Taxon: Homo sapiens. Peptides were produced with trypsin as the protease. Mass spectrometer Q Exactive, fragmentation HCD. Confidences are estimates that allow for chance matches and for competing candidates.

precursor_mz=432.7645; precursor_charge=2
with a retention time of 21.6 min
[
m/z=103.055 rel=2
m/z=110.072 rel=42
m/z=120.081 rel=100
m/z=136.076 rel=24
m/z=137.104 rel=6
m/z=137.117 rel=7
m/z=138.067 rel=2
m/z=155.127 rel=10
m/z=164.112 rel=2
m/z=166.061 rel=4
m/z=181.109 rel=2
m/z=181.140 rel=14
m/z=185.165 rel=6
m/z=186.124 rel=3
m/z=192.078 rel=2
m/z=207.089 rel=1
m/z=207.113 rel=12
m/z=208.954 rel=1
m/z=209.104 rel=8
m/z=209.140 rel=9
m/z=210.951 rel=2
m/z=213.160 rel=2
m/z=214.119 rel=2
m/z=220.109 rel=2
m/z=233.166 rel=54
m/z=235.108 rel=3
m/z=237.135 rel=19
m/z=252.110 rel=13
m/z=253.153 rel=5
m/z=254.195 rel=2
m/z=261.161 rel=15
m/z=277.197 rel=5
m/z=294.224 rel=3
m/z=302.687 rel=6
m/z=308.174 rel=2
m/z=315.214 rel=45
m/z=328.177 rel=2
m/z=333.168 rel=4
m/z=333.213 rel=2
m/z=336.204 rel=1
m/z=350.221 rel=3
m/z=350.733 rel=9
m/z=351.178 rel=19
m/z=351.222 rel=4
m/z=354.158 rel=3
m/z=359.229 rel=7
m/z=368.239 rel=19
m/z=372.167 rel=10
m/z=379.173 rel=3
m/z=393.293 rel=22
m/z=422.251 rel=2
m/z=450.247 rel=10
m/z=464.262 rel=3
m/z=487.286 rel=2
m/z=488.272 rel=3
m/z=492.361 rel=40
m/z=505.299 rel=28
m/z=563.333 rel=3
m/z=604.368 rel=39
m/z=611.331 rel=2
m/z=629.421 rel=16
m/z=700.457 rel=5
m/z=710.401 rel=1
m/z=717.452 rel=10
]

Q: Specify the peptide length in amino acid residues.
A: It has 7 residues.

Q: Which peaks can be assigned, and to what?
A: y_1 +K[+8.0142] 155.127; y_2 +V 254.195; y_3 +N 368.239; y_4 +H 505.299; y_4^2 253.153; y_5 +V 604.368; y_5^2 302.687; y_6 +L 717.452; y_6^2 359.229; b_2 +FL 261.161; b_5 +VHN 611.331; b_6 +V 710.401; y_1-H2O 137.117; y_4-H2O 487.286; y_4-NH3 488.272; a_2 233.166; int LV-CO 185.165; int NV-CO 186.124; int VH-CO 209.140; int LV 213.160; int NV 214.119; int VH 237.135; int HN 252.110; int LVH 350.221; int VHN 351.178; int VHNV 450.247; int LVHN 464.262; Imm-H 110.072; Imm-F 120.081

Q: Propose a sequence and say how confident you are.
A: FLVHNVK[+8.0142]
Match probability: 99%
Close rivals: none